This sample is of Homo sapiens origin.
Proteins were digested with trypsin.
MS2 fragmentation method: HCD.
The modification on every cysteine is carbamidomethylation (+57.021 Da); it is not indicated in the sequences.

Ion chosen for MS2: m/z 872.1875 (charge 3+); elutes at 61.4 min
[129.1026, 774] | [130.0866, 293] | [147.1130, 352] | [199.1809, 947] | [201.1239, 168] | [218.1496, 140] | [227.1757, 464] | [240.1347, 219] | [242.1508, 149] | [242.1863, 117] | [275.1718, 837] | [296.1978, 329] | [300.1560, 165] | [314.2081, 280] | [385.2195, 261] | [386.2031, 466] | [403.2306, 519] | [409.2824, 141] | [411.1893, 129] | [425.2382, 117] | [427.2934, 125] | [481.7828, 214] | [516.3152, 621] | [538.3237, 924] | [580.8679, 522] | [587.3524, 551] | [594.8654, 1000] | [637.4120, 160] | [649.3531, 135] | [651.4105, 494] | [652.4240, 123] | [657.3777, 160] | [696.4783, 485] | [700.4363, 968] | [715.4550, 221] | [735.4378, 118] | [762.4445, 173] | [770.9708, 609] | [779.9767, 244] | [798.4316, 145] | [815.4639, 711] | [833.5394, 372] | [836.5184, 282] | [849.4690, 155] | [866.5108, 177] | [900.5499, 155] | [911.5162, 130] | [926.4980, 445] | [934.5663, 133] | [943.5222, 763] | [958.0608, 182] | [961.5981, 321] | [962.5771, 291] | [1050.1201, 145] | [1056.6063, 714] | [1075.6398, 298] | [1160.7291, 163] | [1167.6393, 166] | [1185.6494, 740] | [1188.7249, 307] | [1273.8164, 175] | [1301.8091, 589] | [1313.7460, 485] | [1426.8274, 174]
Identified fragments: 129.10 is y1-H2O, 130.09 is y1-NH3, 147.11 is y1, 199.18 is a2, 201.12 is y2-NH3, 218.15 is y2, 227.18 is b2, 242.15 is int(LQ), 242.19 is int(LK), 275.17 is y3, 296.20 is b3-H2O, 300.16 is int(DLA), 314.21 is b3, 385.22 is y4-H2O, 386.20 is y4-NH3, 403.23 is y4, 409.28 is b4-H2O, 427.29 is b4, 516.32 is y5, 538.32 is b9^2, 587.35 is y6, 594.87 is b10^2, 651.41 is b11^2, 657.38 is y12^2, 696.48 is b6, 700.44 is y7, 715.46 is b12^2, 770.97 is b13-H2O^2, 779.98 is b13^2, 798.43 is y8-NH3, 815.46 is y8, 833.54 is b7, 836.52 is b14^2, 866.51 is precursor-NH3^3, 900.55 is b15^2, 926.50 is y9-NH3, 943.52 is y9, 958.06 is b16^2, 961.60 is b8, 1050.12 is b18^2, 1056.61 is y10, 1075.64 is b9, 1160.73 is a10, 1167.64 is y11-H2O, 1185.65 is y11, 1188.72 is b10, 1273.82 is a11, 1301.81 is b11, 1313.75 is y12, 1426.83 is y13
Peptide matches: {"ILSILRHQNLLKELQDLALQGAK": "high"}
Modified residues: none
Calculated monoisotopic mass: 2613.5330 Da
Error: +2.9 ppm
Intensity explained: 89%
Bond coverage: 20 of 22
Source protein: Chromogranin-A (CHGA, P10645)
Protein's organism: Homo sapiens
Observed mass: 2613.541 Da
Order not shown by the fragments: L5-R6